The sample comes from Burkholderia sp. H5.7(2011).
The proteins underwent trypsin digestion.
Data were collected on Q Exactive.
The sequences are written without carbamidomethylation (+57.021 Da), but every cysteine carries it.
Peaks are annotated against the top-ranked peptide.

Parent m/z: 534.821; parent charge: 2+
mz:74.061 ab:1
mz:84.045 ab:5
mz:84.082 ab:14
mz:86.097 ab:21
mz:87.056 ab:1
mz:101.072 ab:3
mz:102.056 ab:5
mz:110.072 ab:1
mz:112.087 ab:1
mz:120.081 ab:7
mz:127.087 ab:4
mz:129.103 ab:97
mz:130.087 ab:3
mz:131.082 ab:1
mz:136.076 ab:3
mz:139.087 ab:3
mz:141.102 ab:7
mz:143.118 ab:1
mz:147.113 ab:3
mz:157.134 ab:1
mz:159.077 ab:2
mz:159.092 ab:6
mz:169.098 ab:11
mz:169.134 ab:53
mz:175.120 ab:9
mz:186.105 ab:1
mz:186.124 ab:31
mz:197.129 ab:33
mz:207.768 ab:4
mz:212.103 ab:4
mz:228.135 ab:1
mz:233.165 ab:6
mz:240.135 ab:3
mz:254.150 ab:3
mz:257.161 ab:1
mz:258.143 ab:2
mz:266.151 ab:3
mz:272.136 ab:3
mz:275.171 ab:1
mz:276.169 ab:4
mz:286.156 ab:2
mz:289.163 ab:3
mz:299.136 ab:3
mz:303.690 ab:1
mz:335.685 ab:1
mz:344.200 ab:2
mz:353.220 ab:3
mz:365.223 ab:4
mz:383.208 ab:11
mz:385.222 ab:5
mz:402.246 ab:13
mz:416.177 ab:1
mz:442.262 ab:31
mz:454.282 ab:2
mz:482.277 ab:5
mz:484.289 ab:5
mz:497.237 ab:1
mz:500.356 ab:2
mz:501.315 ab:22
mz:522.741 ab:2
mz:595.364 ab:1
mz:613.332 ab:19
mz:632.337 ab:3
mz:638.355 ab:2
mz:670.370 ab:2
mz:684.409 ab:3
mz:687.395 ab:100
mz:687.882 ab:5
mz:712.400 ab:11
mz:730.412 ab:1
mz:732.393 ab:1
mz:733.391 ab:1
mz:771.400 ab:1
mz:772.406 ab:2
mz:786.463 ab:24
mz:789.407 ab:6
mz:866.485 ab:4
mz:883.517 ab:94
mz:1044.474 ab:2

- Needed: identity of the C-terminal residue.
  Arginine (R).

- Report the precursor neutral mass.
  The calculation (m/z − 1.00728) × 2 returns 1067.627 Da.

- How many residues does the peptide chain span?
  Number of residues: 9.

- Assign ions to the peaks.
  y1+ at 175.120; y2+ at 289.163; y3+ at 402.246; y4+ at 501.315; y5+ at 687.395; y5++ at 344.200; y6+ at 786.463; y7+ at 883.517; y7++ at 442.262; b2+ at 186.124; y2-NH3+ at 272.136; y3-NH3+ at 385.222; y4-NH3+ at 484.289; y5-NH3+ at 670.370; y5-NH3++ at 335.685; y7-NH3+ at 866.485; b2-NH3+ at 169.098; b3-NH3+ at 266.151; b4-NH3+ at 365.223; int(PV-CO) at 169.134; int(PV) at 197.129; int(LN) at 228.135; int(VW) at 286.156; int(PVW) at 383.208; int(PVWV) at 482.277; int(PVWVL) at 595.364; imm. K-NH3 at 84.082; imm. L/I at 86.097; imm. N at 87.056; imm. R-NH3 at 112.087; imm. W at 159.092

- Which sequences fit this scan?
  {"GKPVWVLNR": "99%"}
Likely also present: RVEVEVVGTQEVQK (3+, m/z 533.96): y1+ at 147.113; y2+ at 275.171; b5+ at 613.332; b6+ at 712.400; y6+ at 732.393; y7+ at 789.407